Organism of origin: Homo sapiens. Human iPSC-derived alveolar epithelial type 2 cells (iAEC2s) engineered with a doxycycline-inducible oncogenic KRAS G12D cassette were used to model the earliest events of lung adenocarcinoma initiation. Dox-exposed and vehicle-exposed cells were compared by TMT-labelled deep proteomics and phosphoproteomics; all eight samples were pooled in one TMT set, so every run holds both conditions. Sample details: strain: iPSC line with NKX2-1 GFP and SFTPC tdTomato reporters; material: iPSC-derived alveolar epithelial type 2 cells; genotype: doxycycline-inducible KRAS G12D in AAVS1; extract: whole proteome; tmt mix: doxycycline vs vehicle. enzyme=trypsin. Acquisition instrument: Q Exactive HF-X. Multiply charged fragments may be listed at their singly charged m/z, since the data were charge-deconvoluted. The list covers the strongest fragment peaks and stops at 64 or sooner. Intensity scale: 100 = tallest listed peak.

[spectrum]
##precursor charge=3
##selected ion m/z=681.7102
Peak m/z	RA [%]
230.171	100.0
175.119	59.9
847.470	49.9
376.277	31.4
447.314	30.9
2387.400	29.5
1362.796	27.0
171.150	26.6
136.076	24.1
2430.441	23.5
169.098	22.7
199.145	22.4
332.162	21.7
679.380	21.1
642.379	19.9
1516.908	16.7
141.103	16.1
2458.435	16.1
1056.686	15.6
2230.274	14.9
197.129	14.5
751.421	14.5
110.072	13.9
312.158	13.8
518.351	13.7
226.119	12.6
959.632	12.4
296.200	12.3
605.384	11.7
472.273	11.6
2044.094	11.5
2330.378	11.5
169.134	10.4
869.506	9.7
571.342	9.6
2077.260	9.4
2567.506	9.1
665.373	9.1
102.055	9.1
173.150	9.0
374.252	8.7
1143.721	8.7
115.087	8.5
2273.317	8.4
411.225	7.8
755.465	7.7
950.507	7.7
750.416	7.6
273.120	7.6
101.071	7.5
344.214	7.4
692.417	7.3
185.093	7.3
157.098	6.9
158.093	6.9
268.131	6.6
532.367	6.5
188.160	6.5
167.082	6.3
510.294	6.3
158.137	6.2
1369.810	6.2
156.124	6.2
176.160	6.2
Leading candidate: VVVDPVVTEQPSTSSAAK[TMT6plex]
Confidence in the match: 90%
Modified residues: a TMT 6/10/11-plex tag on K18
Theoretical neutral mass: 2042.1098 Da
Precursor mass error: -0.5 ppm
Matched intensity: 27%
Backbone bonds with an ion: 7 of 17
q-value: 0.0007
Measured neutral mass: 2042.109 Da
Order taken from the database: V3-P5, V6-T13
Peak assignments:
ion	m/z
Imm-Q	101.071
Imm-E	102.055
a2	171.150
b2	199.145
intact tag	230.171
y1	376.277
y2	447.314
b5	510.294
y3	518.351
y4	605.384
y5	692.417